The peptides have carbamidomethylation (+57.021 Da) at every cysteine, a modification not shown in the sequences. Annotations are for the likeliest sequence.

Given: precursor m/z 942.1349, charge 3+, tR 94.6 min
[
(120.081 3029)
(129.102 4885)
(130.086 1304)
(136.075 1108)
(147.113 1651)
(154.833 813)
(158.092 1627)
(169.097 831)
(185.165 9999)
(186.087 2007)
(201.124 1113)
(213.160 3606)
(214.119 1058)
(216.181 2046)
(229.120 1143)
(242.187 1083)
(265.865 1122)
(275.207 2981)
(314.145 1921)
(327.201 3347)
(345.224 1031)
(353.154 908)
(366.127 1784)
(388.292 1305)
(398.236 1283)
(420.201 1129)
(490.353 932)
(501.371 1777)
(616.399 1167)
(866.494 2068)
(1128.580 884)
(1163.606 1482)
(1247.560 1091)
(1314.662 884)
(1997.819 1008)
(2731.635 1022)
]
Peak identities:
y1 147.113
y2 275.207
y3 388.292
y4 501.371
y5 616.399
y7 866.494
b2 213.160
b3 327.201
b4 398.236
y1-H2O 129.102
y1-NH3 130.086
a2 185.165
NA-CO internal 158.092
NA internal 186.087
VN internal 214.119
LK internal 242.187
NAQ internal 314.145
SQH internal 353.154
SYD internal 366.127
immonium F 120.081
immonium Y 136.075
Possible identities:
  LVNAQFSQHQETQADNFSYDLLKK (0.90)
Modified residues: none
Chemical formula: C125H190N34O41
Monoisotopic mass: 2823.3828 Da
Mass error: +0.0 ppm
Intensity explained: 75%
Order not fixed by the main ion series: L1-V2, Q5-F17, S18-Y19

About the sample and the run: The study's record names Candida albicans and Proteus mirabilis HI4320. Sample conditions: strain: HI4320; medium: KBM cell culture medium; treatment: none (unconditioned medium); time: 5 h. Proteins were subjected to digestion with trypsin. Measured on Q Exactive HF.